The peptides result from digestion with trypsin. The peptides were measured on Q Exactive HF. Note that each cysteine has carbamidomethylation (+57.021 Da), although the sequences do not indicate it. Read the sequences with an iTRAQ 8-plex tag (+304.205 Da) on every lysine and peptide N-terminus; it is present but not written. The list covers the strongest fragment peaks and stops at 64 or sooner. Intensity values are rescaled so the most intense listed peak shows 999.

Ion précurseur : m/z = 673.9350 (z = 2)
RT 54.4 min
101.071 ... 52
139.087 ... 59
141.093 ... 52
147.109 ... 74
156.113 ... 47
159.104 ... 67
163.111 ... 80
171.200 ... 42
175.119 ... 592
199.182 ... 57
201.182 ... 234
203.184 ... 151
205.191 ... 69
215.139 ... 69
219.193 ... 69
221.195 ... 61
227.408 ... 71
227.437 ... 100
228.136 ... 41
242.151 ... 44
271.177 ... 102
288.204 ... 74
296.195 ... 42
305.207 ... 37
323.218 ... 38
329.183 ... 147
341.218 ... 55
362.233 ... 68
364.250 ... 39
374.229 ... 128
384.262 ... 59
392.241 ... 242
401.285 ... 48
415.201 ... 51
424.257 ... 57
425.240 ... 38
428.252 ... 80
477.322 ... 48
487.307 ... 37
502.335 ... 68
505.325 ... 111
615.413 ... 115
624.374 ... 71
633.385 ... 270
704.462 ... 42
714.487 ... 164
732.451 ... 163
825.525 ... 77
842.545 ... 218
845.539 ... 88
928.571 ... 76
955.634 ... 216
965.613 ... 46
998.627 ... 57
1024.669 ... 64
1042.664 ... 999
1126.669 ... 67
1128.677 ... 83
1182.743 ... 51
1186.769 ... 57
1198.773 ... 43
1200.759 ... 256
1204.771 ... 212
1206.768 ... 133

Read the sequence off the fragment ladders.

The neutral mass is 1345.855 Da for the 2+ precursor at m/z 673.9350.

Here is the y series, read from the C-terminus and starting from water plus a proton (19.018):
y1 175.119: +156.101 = R
y2 288.204: +113.085 = L/I
y3 401.285: +113.081 = L/I
y4 502.335: +101.050 = T
y5 615.413: +113.078 = L/I
y6 714.487: +99.074 = V
y7 842.545: +128.058 = Q
y8 955.634: +113.089 = L/I
Gap between the last y ion and the whole peptide (MH+): 391.23 = S with the terminal +304.21

b fragments, read from the N-terminus, starting with one proton (1.007):
b1 392.241: +391.234 = S with the terminal +304.21
b2 505.325: +113.084 = L/I
b3 633.385: +128.060 = Q
b4 732.451: +99.066 = V
b5 845.539: +113.088 = L/I

The match is the peptide SIQVLTLLR. Its calculated mass is 1345.860 Da. Caveat: nothing in these steps tells L from I.

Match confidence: 99%
Assignments: 175.119 (y_1 +R) | 288.204 (y_2 +L) | 401.285 (y_3 +L) | 502.335 (y_4 +T) | 615.413 (y_5 +L) | 714.487 (y_6 +V) | 842.545 (y_7 +Q) | 955.634 (y_8 +I) | 392.241 (b_1 +S) | 505.325 (b_2 +I) | 633.385 (b_3 +Q) | 732.451 (b_4 +V) | 845.539 (b_5 +L) | 271.177 (y_2-NH3) | 384.262 (y_3-NH3) | 825.525 (y_7-NH3) | 928.571 (b_6-H2O) | 364.250 (a_1) | 704.462 (a_4) | 215.139 (int LT) | 228.136 (int QV) | 242.151 (int IQ) | 341.218 (int IQV) | 101.071 (imm. Q)